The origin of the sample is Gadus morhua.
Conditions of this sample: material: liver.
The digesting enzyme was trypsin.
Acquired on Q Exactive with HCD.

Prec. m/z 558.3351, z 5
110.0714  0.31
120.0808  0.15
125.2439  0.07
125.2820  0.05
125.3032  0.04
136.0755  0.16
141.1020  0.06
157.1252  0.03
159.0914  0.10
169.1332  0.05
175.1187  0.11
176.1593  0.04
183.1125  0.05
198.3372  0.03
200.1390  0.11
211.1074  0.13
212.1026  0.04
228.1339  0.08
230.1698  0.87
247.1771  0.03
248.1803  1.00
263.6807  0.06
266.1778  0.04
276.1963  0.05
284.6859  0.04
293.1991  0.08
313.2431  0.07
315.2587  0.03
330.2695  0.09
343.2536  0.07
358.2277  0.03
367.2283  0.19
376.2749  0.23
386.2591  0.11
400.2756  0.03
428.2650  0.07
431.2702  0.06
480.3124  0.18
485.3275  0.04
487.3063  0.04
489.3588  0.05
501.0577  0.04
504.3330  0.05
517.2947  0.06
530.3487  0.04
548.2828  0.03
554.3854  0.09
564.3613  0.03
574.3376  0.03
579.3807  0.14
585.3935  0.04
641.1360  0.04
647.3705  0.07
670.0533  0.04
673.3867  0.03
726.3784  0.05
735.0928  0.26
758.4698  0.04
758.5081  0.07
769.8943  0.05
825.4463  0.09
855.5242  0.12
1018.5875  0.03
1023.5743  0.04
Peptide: NLK[TMT6plex]PVK[TMT6plex]PMQFLGDK[TMT6plex]ETVR [fair, 75%]
Neutral mass: 2786.639 Da
Fragment assignments: 230.1698 -> intact tag, 735.0928 -> y15+++, 120.0808 -> immonium F, 211.1074 -> b2-NH3, 200.1390 -> a2, 175.1187 -> y1, 825.4463 -> y12++, 293.1991 -> b3++, 228.1339 -> b2, 647.3705 -> y9++, 431.2702 -> y5++, 517.2947 -> y7++, 284.6859 -> b3-NH3++, 585.3935 -> b3